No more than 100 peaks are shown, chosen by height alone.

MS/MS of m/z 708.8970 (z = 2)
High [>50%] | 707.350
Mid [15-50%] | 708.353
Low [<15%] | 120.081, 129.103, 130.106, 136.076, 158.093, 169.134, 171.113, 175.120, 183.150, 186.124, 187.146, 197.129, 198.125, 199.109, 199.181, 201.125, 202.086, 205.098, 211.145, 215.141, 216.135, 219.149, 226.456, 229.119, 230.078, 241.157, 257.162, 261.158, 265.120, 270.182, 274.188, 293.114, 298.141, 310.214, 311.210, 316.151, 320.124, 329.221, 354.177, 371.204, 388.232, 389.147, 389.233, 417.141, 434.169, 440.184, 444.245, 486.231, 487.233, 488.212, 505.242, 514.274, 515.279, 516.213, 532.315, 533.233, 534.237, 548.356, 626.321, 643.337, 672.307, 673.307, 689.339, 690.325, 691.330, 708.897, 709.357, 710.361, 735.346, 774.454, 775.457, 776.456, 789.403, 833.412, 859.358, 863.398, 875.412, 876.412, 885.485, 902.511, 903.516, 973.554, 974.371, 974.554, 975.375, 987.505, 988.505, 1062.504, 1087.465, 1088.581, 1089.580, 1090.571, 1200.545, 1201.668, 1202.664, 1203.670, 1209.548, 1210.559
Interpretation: SKLDAQPELFIR
Certainty: 99%
PTMs: none
Error: +1.5 ppm
Backbone bonds with an ion: 7 of 11
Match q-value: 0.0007
Observed mass: 1415.779 Da
Order not shown by the fragments: S1-K2, P7-E8, L9-I11
Fragment matches:
175.120 → y1
548.356 → y4
774.454 → y6
902.511 → y7
973.554 → y8
1088.581 → y9
1201.668 → y10
216.135 → b2
329.221 → b3
444.245 → b4
643.337 → b6
158.093 → y1-NH3
885.485 → y7-NH3
198.125 → b2-H2O
199.109 → b2-NH3
311.210 → b3-H2O
626.321 → b6-NH3
708.897 → parent++
120.081 → immonium F
775.457 → y6 13C
776.456 → y6 13C2
903.516 → y7 13C
974.554 → y8 13C
1089.580 → y9 13C
1202.664 → y10 13C
1203.670 → y10 13C2

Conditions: Proteins were digested with trypsin. MS2 fragmentation method: HCD.